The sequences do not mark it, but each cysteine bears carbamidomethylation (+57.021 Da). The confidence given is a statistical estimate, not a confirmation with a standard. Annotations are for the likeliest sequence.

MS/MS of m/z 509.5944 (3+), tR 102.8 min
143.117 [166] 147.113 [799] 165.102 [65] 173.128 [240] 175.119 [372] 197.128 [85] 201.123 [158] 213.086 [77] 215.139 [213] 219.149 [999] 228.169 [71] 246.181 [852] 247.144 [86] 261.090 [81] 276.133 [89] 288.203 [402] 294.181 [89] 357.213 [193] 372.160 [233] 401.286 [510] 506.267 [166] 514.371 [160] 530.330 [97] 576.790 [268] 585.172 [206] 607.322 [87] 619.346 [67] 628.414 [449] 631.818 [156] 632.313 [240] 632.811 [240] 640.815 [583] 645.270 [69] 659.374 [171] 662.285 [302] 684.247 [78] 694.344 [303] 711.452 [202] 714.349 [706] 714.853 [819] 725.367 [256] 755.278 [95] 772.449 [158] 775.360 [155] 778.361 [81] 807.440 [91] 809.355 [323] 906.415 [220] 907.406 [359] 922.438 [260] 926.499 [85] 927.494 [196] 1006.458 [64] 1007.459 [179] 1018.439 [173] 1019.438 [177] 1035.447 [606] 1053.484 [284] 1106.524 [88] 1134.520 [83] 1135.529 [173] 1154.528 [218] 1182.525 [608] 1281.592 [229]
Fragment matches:
m/z 147.113: y_1 +K
m/z 246.181: y_2 +V
m/z 506.267: y_4 +ME
m/z 619.346: y_5 +I
m/z 640.815: y_10²⁺
m/z 714.349: y_11²⁺ +F
m/z 247.144: b_2 +VF
m/z 1281.592: b_10
m/z 228.169: y_2-H2O
m/z 357.213: y_3-H2O
m/z 631.818: y_10-H2O²⁺
m/z 632.313: y_10-NH3²⁺
m/z 1134.520: b_9-H2O
m/z 1135.529: b_9-NH3
m/z 219.149: a_2
m/z 632.811: y_10-NH3²⁺+i
m/z 714.853: y_11²⁺+i
Top hit: VFQFRDDIMEVK 0.99
Modified residues: none | Molecular formula: C69H107N17O20S | Explained intensity: 40% | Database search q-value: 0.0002 | Residues whose order the peaks leave open: Q3-D7, M9-E10

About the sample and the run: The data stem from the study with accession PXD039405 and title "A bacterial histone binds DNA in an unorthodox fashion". Recorded for this sample: organism: Bdellovibrio bacteriovorus; material: cells; extract: whole cell extract; method: Q Exactive, HCD, 120 min gradient. Proteolytic enzyme: trypsin. Which fragmentation method? HCD.